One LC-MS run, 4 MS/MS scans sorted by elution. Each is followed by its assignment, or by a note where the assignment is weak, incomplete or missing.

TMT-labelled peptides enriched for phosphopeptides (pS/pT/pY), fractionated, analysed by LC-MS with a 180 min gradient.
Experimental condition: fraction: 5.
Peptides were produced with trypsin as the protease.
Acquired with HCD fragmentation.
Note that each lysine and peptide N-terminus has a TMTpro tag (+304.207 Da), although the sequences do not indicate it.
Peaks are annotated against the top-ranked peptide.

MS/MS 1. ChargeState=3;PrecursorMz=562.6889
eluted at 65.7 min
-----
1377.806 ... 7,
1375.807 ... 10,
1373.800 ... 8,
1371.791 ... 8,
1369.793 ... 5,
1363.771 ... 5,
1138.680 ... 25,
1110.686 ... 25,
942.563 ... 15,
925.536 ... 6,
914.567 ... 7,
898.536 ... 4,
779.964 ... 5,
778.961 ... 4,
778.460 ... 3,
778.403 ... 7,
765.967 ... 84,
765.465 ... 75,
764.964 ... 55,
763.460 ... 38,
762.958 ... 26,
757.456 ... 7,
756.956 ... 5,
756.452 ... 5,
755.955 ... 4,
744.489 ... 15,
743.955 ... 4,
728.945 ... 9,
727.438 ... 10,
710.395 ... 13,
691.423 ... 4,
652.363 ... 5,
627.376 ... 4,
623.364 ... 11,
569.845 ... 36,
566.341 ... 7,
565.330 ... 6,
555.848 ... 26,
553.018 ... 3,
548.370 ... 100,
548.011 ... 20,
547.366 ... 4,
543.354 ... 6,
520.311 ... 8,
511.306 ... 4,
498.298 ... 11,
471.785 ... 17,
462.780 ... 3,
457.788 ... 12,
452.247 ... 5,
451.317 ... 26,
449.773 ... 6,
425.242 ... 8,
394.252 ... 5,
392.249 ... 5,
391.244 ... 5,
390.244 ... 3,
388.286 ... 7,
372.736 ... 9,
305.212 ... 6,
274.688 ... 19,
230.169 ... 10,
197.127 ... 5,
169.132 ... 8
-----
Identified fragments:
* 274.688 = y(2)++
* 305.212 = intact tag
* 372.736 = b(4)++
* 451.317 = y(1)
* 462.780 = b(6)-H2O++
* 471.785 = b(6)++
* 511.306 = b(7)-H2O++
* 520.311 = b(7)++
* 543.354 = b(2)-NH3
* 548.370 = y(2)
* 569.845 = b(8)++
* 727.438 = b(4)-NH3
* 744.489 = y(4)
* 914.567 = a(6)
* 925.536 = b(6)-NH3
* 942.563 = b(6)
* 1110.686 = a(8)
* 1138.680 = b(8)
Putative peptide: RVPSPTPVPK
Conf.: 98%
Modifications: only the fixed ones; Theoretical neutral mass: 1685.0485 Da

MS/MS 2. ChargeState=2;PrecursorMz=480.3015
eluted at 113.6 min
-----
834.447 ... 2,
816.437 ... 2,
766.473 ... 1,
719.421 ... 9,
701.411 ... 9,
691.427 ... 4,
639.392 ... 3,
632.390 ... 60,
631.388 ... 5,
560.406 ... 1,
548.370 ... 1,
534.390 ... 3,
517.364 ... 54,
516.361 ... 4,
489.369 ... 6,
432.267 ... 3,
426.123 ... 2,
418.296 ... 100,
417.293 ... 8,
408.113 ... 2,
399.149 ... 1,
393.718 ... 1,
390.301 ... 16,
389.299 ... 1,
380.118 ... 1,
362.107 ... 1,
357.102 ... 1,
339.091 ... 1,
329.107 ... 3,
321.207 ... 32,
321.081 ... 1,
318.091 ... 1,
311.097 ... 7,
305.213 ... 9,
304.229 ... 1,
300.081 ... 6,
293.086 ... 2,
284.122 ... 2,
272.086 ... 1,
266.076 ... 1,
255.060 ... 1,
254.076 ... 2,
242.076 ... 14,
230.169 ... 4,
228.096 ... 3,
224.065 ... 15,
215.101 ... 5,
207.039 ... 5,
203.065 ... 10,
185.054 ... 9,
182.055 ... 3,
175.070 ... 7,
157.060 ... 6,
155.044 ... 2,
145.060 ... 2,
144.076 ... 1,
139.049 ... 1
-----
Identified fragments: none made
Putative peptide: no reliable match

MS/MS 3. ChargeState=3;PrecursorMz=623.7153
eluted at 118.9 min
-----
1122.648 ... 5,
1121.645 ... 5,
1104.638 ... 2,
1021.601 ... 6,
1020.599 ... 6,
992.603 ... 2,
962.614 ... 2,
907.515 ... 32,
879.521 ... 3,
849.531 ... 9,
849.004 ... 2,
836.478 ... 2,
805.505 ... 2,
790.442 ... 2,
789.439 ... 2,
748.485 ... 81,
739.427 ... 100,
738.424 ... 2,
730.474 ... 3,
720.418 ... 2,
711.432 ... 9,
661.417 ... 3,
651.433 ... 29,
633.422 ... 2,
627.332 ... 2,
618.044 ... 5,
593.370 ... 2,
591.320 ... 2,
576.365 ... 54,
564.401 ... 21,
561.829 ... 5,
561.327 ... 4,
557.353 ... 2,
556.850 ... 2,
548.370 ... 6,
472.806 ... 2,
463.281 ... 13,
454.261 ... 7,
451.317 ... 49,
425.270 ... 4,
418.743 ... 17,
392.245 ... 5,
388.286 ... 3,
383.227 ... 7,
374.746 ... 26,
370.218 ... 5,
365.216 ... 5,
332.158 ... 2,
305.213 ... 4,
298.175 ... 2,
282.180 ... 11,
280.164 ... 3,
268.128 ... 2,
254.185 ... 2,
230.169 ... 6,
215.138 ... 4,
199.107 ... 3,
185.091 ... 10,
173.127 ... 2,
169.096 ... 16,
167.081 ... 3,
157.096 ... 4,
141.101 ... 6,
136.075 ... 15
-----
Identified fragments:
* 136.075 = imm(Y)
* 141.101 = int PA-CO
* 157.096 = int PS-CO
* 167.081 = int PS-H2O
* 169.096 = int PA
* 185.091 = int PS
* 199.107 = int TP
* 215.138 = int LT
* 280.164 = int PSI-H2O
* 282.180 = int PAL
* 298.175 = int PSI
* 305.213 = intact tag
* 332.158 = int YPA
* 374.746 = y(4)++
* 383.227 = int PALT
* 392.245 = b(1)
* 425.270 = y(5)++
* 451.317 = y(1)
* 463.281 = b(2)
* 472.806 = y(6)-H2O++
* 548.370 = a(3)
* 556.850 = y(8)-H2O++
* 557.353 = y(8)-H2O++ isotope
* 564.401 = y(2)
* 576.365 = b(3)
* 633.422 = y(3)-H2O
* 651.433 = y(3)
* 711.432 = a(4)
* 730.474 = y(4)-H2O
* 739.427 = b(4)
* 748.485 = y(4)
* 836.478 = b(5)
* 849.531 = y(5)
* 879.521 = a(6)
* 907.515 = b(6)
* 962.614 = y(6)
* 992.603 = a(7)
* 1020.599 = b(7)
* 1021.601 = b(7) isotope
* 1121.645 = b(8)
* 1122.648 = b(8) isotope
Putative peptide: SALYPALTPSIK
Conf.: 99%
Modifications: only the fixed ones; Theoretical neutral mass: 1868.1268 Da

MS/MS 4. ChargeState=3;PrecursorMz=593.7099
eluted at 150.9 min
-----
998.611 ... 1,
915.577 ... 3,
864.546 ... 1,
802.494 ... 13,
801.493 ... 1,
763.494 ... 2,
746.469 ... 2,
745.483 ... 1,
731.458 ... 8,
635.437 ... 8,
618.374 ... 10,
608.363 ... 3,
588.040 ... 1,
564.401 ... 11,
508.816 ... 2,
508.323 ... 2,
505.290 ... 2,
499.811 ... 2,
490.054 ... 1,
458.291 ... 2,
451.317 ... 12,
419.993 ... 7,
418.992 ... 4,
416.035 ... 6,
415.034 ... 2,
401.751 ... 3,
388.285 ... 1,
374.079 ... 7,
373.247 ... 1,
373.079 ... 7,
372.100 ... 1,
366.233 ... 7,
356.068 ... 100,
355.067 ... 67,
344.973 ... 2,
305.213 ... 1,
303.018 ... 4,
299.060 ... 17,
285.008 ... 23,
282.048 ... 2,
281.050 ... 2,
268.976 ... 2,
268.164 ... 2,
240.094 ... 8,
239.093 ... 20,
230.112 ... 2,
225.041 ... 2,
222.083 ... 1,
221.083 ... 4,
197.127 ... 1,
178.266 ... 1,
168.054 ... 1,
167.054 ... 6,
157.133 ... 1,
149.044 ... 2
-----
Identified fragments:
* 305.213 = intact tag
* 451.317 = y(1)
* 505.290 = b(2)
* 564.401 = y(2)
* 588.040 = precursor-NH3+++
* 618.374 = b(3)
* 635.437 = y(3)
* 731.458 = b(4)
* 745.483 = y(4)-H2O
* 746.469 = y(4)-NH3
* 763.494 = y(4)
* 802.494 = b(5)
* 864.546 = y(5)
* 915.577 = b(6)
* 998.611 = b(7)-H2O
Putative peptide: AELIALTQALK
Conf.: 99%
Modifications: only the fixed ones; Theoretical neutral mass: 1778.1163 Da